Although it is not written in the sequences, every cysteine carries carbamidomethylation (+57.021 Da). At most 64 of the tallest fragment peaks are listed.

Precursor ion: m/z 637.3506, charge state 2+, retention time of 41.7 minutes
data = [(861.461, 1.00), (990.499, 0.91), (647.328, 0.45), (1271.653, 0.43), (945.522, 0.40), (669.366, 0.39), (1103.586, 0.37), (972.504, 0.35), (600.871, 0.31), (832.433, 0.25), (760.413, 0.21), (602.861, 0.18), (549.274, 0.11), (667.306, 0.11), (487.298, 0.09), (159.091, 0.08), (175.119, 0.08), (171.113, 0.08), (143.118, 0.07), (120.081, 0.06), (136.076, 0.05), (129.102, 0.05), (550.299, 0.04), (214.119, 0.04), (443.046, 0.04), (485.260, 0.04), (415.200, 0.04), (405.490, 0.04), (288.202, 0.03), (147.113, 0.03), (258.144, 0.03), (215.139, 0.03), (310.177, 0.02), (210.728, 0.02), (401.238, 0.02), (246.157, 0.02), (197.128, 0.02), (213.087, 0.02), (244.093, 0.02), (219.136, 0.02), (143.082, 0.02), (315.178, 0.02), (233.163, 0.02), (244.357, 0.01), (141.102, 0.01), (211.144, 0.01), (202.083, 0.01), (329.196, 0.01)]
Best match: AVLETLCGAALR
Match probability: 99%
PTMs: only the fixed ones
Theoretical neutral mass: 1272.6860 Da
Bond coverage: 8 of 11
Order taken from the database: A1-V2, G8-A10
Fragment annotation: 143.082 = int(AA); 143.118 = a2; 171.113 = b2; 175.119 = y1; 197.128 = int(TL-18); 215.139 = int(TL); 288.202 = y2; 487.298 = y5; 647.328 = y6; 760.413 = y7; 861.461 = y8; 990.499 = y9; 1103.586 = y10

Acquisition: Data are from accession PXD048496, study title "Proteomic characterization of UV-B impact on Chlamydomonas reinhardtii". Sample species: Chlamydomonas reinhardtii. Experimental condition: material: cells, membrane-enriched pellet; treatment: control (UV-B blocked); time: 16 h; medium: High Salt Medium. The protease here was trypsin. Instrument used: Q Exactive HF.